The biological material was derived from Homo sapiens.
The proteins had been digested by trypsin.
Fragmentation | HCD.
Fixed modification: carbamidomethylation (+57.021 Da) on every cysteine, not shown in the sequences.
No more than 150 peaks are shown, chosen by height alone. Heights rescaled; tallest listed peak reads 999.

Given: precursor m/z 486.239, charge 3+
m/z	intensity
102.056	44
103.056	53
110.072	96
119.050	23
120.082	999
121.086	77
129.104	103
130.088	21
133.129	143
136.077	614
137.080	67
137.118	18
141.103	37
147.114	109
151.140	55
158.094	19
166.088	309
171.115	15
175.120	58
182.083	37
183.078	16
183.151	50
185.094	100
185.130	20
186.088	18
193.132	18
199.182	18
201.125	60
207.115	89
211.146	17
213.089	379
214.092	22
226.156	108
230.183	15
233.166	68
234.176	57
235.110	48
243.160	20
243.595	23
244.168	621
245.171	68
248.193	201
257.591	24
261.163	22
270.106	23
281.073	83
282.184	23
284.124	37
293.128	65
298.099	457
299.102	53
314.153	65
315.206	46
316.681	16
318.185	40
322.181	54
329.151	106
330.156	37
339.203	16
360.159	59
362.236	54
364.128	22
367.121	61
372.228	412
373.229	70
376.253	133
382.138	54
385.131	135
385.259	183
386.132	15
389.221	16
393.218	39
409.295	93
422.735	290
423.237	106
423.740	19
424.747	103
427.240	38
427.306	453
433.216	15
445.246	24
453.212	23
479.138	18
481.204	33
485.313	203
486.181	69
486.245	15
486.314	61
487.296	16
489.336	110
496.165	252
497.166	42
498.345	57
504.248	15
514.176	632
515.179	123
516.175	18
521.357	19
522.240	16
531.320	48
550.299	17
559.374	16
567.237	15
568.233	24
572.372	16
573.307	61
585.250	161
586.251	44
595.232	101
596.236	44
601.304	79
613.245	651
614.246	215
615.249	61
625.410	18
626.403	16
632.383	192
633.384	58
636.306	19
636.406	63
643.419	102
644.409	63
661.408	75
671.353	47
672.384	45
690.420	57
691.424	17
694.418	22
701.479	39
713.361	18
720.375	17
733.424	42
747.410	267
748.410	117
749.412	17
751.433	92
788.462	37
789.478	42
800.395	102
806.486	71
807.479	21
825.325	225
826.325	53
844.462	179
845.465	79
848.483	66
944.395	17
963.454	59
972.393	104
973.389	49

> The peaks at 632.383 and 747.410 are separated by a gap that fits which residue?
Here the gap is 115.027, a match for aspartate (D) with its residue mass of 115.027.

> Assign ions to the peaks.
102.056 -> E immonium | 110.072 -> H immonium | 120.082 -> F immonium | 121.086 -> F immonium isotope | 129.104 -> y1-H2O | 130.088 -> y1-NH3 | 147.114 -> y1 | 171.115 -> int LG | 185.094 -> int PD-CO | 213.089 -> int PD | 214.092 -> int PD isotope | 226.156 -> y2-H2O | 233.166 -> int FL-CO | 243.160 -> y5^2 | 244.168 -> y2 | 245.171 -> y2 isotope | 257.591 -> b4^2 | 261.163 -> int FL | 270.106 -> a2 | 298.099 -> b2 | 299.102 -> b2 isotope | 315.206 -> y3 | 318.185 -> int FLG | 339.203 -> int LGAP | 360.159 -> int PDF | 367.121 -> b3-H2O | 372.228 -> y4 | 373.229 -> y4 isotope | 385.131 -> b3 | 386.132 -> b3 isotope | 389.221 -> int FLGA | 422.735 -> y8^2 | 423.237 -> y8^2 isotope | 423.740 -> y8^2 2nd isotope | 453.212 -> int HSEV | 486.181 -> a4 | 496.165 -> b4-H2O | 497.166 -> b4-H2O isotope | 514.176 -> b4 | 515.179 -> b4 isotope | 585.250 -> a5 | 586.251 -> a5 isotope | 595.232 -> b5-H2O | 596.236 -> b5-H2O isotope | 601.304 -> int PDFLGA | 613.245 -> b5 | 614.246 -> b5 isotope | 615.249 -> b5 2nd isotope | 632.383 -> y6 | 633.384 -> y6 isotope | 747.410 -> y7 | 748.410 -> y7 isotope | 749.412 -> y7 2nd isotope | 825.325 -> b7 | 826.325 -> b7 isotope | 844.462 -> y8 | 845.465 -> y8 isotope | 944.395 -> a8 | 972.393 -> b8 | 973.389 -> b8 isotope

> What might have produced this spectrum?
- CHSEVPDFLGAPK	confident

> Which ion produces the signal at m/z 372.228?
Ion y4 is the peak at m/z 372.228: the last 4 residues (GAPK), charge 1+.

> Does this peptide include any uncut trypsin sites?
Count: 0.